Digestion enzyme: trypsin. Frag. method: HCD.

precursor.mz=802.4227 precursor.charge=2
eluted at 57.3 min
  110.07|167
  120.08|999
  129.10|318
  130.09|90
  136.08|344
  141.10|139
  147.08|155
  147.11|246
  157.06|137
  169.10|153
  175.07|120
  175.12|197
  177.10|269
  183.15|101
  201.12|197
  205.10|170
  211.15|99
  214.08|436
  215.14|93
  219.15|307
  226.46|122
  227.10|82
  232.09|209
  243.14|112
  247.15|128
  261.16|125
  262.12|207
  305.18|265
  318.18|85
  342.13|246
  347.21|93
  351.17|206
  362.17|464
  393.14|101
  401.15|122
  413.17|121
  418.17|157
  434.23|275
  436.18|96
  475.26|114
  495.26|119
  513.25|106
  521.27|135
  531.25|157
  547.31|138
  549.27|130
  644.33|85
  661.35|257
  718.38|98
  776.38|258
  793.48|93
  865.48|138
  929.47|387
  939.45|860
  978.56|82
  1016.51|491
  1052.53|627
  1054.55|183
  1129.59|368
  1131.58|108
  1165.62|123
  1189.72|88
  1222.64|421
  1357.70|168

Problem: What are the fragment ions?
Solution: 175.12 -> y1 +R, 718.38 -> y6, 929.47 -> y8 +PN, 1016.51 -> y9 +S, 1129.59 -> y10 +L, 1357.70 -> y12 +DI, 247.15 -> b2 +FV, 362.17 -> b3 +D, 475.26 -> b4 +I, 219.15 -> a2, 120.08 -> imm(F)

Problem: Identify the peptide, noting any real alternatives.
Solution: FVDILSPNETELAR (secure)

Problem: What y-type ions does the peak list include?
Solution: y1, y6, y8, y9, y10 and y12.

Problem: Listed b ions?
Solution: b2, b3 and b4.

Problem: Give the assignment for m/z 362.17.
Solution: Assignment for m/z 362.17: b3, i.e. the first 3 residues (FVD), charge 1+.

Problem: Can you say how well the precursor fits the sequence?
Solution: m/z calculated: 802.4199. Resulting error: +3.4 ppm.